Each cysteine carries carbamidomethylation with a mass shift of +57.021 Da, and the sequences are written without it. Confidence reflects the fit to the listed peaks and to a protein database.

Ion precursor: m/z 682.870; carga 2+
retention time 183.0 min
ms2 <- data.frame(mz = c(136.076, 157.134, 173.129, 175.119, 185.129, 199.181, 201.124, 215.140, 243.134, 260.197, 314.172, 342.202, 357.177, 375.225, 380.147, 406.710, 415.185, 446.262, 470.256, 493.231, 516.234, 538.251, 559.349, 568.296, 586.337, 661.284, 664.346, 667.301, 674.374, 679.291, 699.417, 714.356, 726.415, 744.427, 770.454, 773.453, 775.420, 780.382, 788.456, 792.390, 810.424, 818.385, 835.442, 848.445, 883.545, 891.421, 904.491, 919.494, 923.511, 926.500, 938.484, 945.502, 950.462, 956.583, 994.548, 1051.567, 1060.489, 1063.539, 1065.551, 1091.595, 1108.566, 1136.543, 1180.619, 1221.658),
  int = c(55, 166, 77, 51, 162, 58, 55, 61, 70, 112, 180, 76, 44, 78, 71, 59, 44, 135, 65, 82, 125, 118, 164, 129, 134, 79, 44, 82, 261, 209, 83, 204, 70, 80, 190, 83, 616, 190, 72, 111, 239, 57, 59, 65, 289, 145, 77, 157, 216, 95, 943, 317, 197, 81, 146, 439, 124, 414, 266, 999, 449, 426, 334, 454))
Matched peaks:
- 260.197: y2
- 375.225: y3
- 446.262: y4
- 559.349: y5
- 674.374: y6
- 775.420: y7
- 938.484: y8
- 1051.567: y9
- 1180.619: y10
- 185.129: b2
- 314.172: b3
- 157.134: a2
- 380.147: int(YTD)
- 415.185: int(DIAD)
- 493.231: int(LYTD)
- 136.076: imm Y
Peptide: ALELYTDIADIK
Chance of being right: 99%
Modified residues: none; Chemical formula: C62H101N13O21; Explained intensity: 33%; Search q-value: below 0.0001; Source protein: Clathrin heavy chain (BN1205_084360, B9PTE8); Position in protein: 656-667; Protein's organism: Toxoplasma gondii; Observed mass: 1363.725 Da; Residues the ladder does not order: A1-L2, I11-K12

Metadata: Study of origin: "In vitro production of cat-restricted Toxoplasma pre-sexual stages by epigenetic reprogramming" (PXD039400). The study covers Homo sapiens and Toxoplasma gondii RH. Experimental condition: strain: RH AP2XII-1 mAID / AP2XI-2 mAID; material: infected human foreskin fibroblast cells; genotype: AP2XII-1 and AP2XI-2 conditional double knockdown (auxin-inducible degron); treatment: indole-3-acetic acid (AP2 depletion); time: 48 h; medium: DMEM with 10% fetal bovine serum. Digestion protease: trypsin. Instrument: Q Exactive HF.